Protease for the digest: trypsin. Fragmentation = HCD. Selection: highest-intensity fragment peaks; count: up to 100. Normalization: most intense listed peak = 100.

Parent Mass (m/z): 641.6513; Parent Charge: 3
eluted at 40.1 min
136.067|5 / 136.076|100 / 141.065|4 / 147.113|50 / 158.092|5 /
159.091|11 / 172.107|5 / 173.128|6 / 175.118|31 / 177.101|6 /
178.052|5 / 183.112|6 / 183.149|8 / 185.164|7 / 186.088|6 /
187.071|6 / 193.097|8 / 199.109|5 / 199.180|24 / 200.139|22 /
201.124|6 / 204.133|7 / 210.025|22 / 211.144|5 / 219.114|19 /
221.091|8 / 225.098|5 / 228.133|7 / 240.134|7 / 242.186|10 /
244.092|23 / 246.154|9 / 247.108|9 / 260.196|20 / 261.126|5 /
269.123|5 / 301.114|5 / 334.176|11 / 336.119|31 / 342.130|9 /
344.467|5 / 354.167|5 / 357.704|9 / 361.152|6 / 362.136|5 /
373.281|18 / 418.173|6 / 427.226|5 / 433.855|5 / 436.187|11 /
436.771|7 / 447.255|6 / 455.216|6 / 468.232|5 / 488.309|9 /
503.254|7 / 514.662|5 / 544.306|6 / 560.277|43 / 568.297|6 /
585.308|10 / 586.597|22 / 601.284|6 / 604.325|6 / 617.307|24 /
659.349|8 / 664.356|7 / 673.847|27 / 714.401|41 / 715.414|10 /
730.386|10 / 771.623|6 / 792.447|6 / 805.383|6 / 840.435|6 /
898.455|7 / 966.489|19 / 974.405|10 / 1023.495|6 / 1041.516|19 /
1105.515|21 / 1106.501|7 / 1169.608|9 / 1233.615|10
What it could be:
1) GADGYLLKDM(+15.99)EPEDLLK - firm, 99%
Formula: C84H135N19O30S
Calculated monoisotopic mass: 1921.9343 Da
Precursor mass error: -1.2 ppm
Explained intensity: 47%
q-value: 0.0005
Precursor neutral mass: 1921.932 Da
Order not shown by the fragments: G1-D3, D9-E11, P12-E13
Labelled peaks: Imm-Y = 136.08, y1 = 147.11, y2-18 = 242.19, b3 = 244.09, y2 = 260.20, b4 = 301.11, int GYL = 334.18, int DGY = 336.12, int PED = 342.13, y6^2 = 357.70, y3 = 373.28, int PEDL = 455.22, y4 = 488.31, int PEDLL = 568.30, y10-64^2 = 585.31, y10^2 = 617.31, y11^2 = 673.85, y6 = 714.40, y12^2 = 730.39, y14^2 = 840.44, y9-64 = 1041.52, y9 = 1105.52, y10-64 = 1169.61, y10 = 1233.62